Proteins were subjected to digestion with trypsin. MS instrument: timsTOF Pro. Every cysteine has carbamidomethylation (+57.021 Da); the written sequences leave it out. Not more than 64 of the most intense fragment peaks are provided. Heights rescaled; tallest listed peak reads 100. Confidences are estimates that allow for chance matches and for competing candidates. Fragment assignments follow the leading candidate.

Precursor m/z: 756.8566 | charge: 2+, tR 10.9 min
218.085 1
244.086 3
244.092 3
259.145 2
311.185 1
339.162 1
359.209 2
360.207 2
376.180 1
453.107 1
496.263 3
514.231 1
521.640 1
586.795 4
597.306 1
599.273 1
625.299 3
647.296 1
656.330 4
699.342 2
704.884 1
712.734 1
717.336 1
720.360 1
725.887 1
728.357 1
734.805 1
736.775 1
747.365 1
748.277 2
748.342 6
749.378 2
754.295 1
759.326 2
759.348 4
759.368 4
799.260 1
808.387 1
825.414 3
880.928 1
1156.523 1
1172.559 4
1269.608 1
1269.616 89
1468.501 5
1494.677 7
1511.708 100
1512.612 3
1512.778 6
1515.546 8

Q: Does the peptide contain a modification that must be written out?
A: None.

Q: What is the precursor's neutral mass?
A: 1511.699 Da; that is (m/z − 1.00728) times 2.

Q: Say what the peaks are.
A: 359.209 is y3 +PSR | 496.263 is y4 +H | 625.299 is y5 +E | 825.414 is y7 +SI | 1172.559 is y10 +PYS | 586.795 is y10(2+) | 1269.616 is y11 +P | 699.342 is y12(2+) +Q | 244.092 is b2 +DQ | 808.387 is y7-NH3 | 748.342 is precursor-NH3(2+)

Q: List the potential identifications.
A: DQPPYSSIEHPSR (prob. 0.99)

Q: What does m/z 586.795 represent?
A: m/z 586.795 corresponds to y10(2+), i.e. the last 10 residues (PYSSIEHPSR), charge 2+.